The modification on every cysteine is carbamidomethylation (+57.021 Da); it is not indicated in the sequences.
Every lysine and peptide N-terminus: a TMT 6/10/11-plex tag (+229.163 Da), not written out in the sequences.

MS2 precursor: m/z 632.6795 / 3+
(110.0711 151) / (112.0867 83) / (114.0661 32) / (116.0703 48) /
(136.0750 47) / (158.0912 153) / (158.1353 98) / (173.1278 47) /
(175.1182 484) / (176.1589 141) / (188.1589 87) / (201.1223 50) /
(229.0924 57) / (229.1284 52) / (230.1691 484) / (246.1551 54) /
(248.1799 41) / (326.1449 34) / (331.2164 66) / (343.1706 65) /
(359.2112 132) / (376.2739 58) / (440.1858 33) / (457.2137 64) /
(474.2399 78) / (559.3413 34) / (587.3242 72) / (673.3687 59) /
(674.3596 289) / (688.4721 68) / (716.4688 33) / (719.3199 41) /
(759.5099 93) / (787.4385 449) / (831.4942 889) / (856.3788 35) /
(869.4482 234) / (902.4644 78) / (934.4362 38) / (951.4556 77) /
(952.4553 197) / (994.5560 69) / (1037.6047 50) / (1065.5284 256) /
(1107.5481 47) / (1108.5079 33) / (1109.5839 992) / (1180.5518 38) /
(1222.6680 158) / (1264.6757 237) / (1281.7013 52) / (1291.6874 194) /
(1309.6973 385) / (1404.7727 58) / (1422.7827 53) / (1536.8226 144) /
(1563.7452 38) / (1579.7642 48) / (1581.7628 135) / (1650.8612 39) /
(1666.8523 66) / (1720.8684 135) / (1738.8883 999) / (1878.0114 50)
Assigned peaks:
y1 175.1182
y2 246.1551
y4 474.2399
y5 587.3242
y6 674.3596
y7 787.4385
y8 902.4644
y9 1065.5284
y10 1180.5518
b1 359.2112
b2 716.4688
b3 831.4942
b4 994.5560
b5 1109.5839
b6 1222.6680
b7 1309.6973
b8 1422.7827
b9 1536.8226
b10 1650.8612
y1-NH3 158.0912
y2-NH3 229.1284
y3-NH3 343.1706
y4-NH3 457.2137
b7-H2O 1291.6874
b8-H2O 1404.7727
a1 331.2164
a2 688.4721
a7 1281.7013
int. IS-CO 173.1278
int. IS 201.1223
int. NN 229.0924
imm R-NH3 112.0867
imm Y 136.0750
cleaved tag 230.1691
Interpretation: EKDYDISINNAR
Match confidence: firm
Formula: C76[13C]8H136N20[15N]2O27
Monoisotopic mass: 1895.0154 Da
Share of listed intensity explained: 65%
Bond coverage: 11 of 11
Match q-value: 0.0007
From protein: Centrosomin N-terminal motif 1 domain-containing protein (NEMVEDRAFT_v1g247425, A7SU50)
Observed mass: 1895.017 Da
Residues the ladder does not order: none

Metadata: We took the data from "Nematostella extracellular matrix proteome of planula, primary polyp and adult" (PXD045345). The sample was prepared from Nematostella vectensis. Sample details: material: decellularized mesoglea (extracellular matrix). Cleavage enzyme: trypsin. These spectra were measured on Q Exactive.